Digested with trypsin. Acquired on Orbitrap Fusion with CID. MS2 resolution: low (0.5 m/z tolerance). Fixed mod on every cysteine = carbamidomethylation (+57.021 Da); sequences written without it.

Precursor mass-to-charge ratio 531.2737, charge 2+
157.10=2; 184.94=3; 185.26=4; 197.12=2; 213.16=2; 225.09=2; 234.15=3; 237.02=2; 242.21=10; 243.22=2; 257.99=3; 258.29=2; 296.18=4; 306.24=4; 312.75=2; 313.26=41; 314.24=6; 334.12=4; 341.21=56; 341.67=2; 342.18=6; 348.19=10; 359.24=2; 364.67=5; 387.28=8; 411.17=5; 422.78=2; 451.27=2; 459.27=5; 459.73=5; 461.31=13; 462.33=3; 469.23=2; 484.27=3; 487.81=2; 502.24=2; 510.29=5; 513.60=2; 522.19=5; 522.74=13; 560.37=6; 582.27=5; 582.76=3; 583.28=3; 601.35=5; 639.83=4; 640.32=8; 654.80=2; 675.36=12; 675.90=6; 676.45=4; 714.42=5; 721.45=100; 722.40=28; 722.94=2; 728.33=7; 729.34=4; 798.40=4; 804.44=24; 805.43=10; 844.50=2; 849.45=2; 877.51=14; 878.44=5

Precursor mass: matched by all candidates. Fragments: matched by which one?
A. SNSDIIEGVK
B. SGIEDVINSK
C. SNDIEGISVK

Option B: SGIEDVINSK. Match counts for b and y ions: 2 for A, 13 for B and 2 for C.

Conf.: near certain, 99%
Fragment matches: y2 234.15; b3 258.29; y3 348.19; a4 359.24; b4 387.28; y4 461.31; y4 13C 462.33; b5-H2O 484.27; b5 502.24; y5 560.37; b6 601.35; y6 675.36; b7 714.42; y7 804.44; y7 13C 805.43